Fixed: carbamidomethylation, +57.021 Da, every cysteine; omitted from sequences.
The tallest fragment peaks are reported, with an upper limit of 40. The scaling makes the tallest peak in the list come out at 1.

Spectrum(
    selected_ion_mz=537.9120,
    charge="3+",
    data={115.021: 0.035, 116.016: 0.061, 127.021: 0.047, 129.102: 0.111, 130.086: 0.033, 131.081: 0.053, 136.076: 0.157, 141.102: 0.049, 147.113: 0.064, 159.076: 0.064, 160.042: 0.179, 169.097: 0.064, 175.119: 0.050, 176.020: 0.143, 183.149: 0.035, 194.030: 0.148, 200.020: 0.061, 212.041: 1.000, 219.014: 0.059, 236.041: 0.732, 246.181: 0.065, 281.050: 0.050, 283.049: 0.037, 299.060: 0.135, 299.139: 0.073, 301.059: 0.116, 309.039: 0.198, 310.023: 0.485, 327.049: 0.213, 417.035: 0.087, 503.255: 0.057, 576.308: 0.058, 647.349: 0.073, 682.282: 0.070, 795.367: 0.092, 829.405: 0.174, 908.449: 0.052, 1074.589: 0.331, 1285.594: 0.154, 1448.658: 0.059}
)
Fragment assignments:
y(1) +R 175.119
y(11) 1285.594
y(12) +Y 1448.658
a(2) 299.139
Imm-Y 136.076
Interpretation: YYGGCEHVDKVER
Conf.: 0.90
Could also be: none close
Molecular formula: C69H102N20O23S
Theoretical neutral mass: 1610.7147 Da
Error: -0.4 ppm
Intensity explained: 9%

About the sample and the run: Enzymatic digestion was performed using trypsin. Fragment peaks have been charge-reduced to 1+ wherever their charge could be determined.